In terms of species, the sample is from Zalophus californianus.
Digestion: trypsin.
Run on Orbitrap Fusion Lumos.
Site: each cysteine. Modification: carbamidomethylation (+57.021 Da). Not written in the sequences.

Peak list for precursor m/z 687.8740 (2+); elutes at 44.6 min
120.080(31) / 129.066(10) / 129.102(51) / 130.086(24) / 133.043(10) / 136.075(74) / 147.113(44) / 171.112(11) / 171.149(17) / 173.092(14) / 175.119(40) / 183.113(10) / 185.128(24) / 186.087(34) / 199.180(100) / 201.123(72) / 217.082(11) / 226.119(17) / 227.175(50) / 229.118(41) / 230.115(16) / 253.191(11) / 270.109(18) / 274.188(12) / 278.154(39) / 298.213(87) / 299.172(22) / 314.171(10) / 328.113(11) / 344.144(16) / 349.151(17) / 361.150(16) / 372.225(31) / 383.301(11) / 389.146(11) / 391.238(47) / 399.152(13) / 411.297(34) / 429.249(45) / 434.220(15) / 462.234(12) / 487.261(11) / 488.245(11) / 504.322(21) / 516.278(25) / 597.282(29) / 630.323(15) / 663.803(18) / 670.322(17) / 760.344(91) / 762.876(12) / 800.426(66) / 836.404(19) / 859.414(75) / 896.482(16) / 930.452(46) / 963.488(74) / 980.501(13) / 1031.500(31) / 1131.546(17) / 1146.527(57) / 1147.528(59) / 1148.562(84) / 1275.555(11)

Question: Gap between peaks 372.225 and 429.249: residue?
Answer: The gap amounts to 57.024; the matching residue is glycine (G) at residue mass 57.021.

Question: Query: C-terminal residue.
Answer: Lysine, symbol K.

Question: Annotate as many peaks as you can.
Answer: {"y1-H2O": 129.102, "y1-NH3": 130.086, "immonium Y": 136.075, "y1": 147.113, "a2": 199.180, "b2": 227.175, "internal LGQ": 299.172, "internal GQY": 349.151, "y3": 372.225, "y4": 429.249, "internal LGQY": 462.234, "y5": 516.278, "y6": 630.323, "y7-NH3": 670.322, "y8": 800.426, "y9": 963.488, "y11-NH3": 1131.546, "y11": 1148.562}

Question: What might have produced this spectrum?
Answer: ILGQYLGNSGPQK
Assignment confidence: very strong
Also possible: none

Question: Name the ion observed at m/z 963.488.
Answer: m/z 963.488 is due to y9, that is, the last 9 residues (YLGNSGPQK), charge 1+.

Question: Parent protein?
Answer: Seizure 6-like protein (SEZ6L, A0A6J2BMQ1), residues 685 to 697.